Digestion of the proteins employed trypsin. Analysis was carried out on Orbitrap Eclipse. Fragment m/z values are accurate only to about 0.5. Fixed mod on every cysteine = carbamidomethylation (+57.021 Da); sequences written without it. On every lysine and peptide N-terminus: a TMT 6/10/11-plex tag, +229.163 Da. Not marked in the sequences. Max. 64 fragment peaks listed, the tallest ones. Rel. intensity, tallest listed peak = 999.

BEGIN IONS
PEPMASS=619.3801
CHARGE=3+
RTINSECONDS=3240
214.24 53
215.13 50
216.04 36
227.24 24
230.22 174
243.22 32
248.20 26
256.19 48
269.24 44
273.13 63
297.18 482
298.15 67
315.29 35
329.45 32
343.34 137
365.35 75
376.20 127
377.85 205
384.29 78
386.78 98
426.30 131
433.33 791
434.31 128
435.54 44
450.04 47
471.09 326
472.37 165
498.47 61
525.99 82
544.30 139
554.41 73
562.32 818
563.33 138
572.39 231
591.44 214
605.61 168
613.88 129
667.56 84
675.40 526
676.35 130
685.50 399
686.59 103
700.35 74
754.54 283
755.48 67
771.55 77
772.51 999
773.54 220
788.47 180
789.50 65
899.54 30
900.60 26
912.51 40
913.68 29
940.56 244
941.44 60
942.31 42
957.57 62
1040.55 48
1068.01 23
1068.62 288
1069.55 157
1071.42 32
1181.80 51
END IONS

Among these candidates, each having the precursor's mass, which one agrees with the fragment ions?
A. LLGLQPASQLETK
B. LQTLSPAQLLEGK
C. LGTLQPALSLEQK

Answer: B
The number of matched b and y ions is 3 for A, 13 for B and 2 for C.

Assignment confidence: confident, 99%
Labelled peaks:
  315.29 a1
  343.34 b1
  376.20 y1
  386.78 b5^2+
  426.30 b6-18^2+
  433.33 y2
  434.31 y2 iso1
  471.09 b7^2+
  525.99 b8-18^2+
  544.30 y3-18 or a3
  554.41 b3-18
  562.32 y3
  563.33 y3 iso1
  572.39 b3
  591.44 b9^2+
  675.40 y4
  676.35 y4 iso1
  685.50 b4
  686.59 b4 iso1
  754.54 b5-18
  771.55 y5-17
  772.51 b5
  773.54 b5 iso1
  788.47 y5
  789.50 y5 iso1
  899.54 y6-17
  940.56 b7
  941.44 b7 iso1
  1068.62 b8
  1069.55 b8 iso1
  1181.80 b9